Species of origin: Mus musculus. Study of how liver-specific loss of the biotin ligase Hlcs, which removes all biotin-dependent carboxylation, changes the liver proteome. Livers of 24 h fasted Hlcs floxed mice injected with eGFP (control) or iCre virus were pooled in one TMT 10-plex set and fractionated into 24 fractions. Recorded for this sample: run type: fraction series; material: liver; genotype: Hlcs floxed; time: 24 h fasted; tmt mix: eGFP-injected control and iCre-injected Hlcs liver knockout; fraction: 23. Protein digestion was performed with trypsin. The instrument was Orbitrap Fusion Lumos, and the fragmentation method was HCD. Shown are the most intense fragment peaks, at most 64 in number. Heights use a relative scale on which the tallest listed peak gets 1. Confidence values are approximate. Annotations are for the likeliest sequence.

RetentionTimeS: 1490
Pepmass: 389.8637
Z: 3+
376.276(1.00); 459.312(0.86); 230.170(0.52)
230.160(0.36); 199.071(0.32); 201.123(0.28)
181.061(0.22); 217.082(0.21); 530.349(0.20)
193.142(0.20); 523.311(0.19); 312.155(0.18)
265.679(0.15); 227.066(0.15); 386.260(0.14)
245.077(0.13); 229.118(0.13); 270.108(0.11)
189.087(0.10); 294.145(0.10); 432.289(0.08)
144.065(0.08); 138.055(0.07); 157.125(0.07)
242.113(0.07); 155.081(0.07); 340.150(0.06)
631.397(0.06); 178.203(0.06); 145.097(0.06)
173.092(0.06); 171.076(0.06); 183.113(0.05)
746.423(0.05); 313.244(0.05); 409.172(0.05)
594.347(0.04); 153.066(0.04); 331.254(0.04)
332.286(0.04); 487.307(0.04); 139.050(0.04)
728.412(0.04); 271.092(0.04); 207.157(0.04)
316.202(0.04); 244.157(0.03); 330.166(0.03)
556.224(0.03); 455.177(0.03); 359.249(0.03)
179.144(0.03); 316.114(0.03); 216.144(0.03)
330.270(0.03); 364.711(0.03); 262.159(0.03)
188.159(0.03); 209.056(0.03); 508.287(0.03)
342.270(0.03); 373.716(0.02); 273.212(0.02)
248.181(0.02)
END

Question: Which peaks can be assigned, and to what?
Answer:
* 376.276 = y1 +K[TMT6plex]
* 523.311 = y2 +M[Oxidation]
* 262.159 = y2^2
* 594.347 = y3 +A
* 245.077 = b2 +ED
* 359.249 = y1-17
* 459.312 = y2-64
* 230.160 = y2-64^2
* 530.349 = y3-64
* 631.397 = y4-64
* 746.423 = y5-64
* 227.066 = b2-18
* 340.150 = b3-18
* 455.177 = b4-18
* 556.224 = b5-18
* 217.082 = a2
* 330.166 = a3
* 230.170 = whole tag

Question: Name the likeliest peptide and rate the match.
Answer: EDIDTAM[Oxidation]K[TMT6plex]
ID confidence: confident

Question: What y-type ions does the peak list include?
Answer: y1, y2 and y3.

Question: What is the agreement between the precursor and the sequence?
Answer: By calculation the m/z is 389.8637, which means an error of +0.1 ppm.